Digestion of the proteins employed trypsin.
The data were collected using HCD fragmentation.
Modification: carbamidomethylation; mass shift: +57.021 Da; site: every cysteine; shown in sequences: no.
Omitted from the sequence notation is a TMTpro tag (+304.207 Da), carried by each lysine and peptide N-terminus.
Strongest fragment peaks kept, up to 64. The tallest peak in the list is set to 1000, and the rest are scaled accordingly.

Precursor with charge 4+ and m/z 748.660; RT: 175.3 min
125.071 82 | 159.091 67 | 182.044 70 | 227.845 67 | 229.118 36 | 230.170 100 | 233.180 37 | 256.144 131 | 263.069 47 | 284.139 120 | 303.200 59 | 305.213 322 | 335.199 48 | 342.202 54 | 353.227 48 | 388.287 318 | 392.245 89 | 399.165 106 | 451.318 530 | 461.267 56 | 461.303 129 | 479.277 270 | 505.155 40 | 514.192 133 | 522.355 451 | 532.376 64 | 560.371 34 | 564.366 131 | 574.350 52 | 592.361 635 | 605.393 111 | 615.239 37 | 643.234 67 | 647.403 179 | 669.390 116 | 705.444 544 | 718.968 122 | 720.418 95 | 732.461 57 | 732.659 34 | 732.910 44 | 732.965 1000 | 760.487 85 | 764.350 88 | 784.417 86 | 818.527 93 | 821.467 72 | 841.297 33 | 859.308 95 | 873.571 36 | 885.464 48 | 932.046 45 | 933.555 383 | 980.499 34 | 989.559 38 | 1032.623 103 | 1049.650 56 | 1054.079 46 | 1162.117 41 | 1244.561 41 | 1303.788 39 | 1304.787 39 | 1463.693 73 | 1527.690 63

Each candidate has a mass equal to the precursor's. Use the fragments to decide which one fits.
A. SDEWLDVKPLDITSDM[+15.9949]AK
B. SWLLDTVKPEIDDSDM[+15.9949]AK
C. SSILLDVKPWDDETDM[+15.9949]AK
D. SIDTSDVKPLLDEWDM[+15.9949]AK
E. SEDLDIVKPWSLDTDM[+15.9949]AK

Option C: SSILLDVKPWDDETDM[+15.9949]AK. Matches among the b and y ions: 7 for A, 7 for B, 22 for C, 7 for D and 9 for E.

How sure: high
Peak labels:
159.09 W immonium
229.12 int. LD
256.14 int. PW-CO
263.07 int. DM[+15.9949]
284.14 int. PW
303.20 y3-CH4SO++
305.21 tag ion
335.20 y3++
342.20 int. LLD
392.25 b1
399.17 int. PWD
451.32 y1
461.27 b2-H2O
479.28 b2
514.19 int. PWDD
522.36 y2
532.38 int. VK
564.37 a3
574.35 b3-H2O
592.36 b3
605.39 y3-CH4SO
643.23 int. PWDDE
647.40 int. DVK
669.39 y3
705.44 b4
720.42 y4-CH4SO
732.66 precursor-CH4SO++++
732.91 precursor-CH4SO++++ M+1
732.97 b8++
760.49 int. LDVK
764.35 y10++
784.42 y4
818.53 b5
821.47 y5-CH4SO
885.46 y5
932.05 b11++
933.56 b6
980.50 y11++
989.56 b12++
1032.62 b7
1054.08 b13++
1162.12 b15++
1244.56 y8
1463.69 y10-CH4SO
1527.69 y10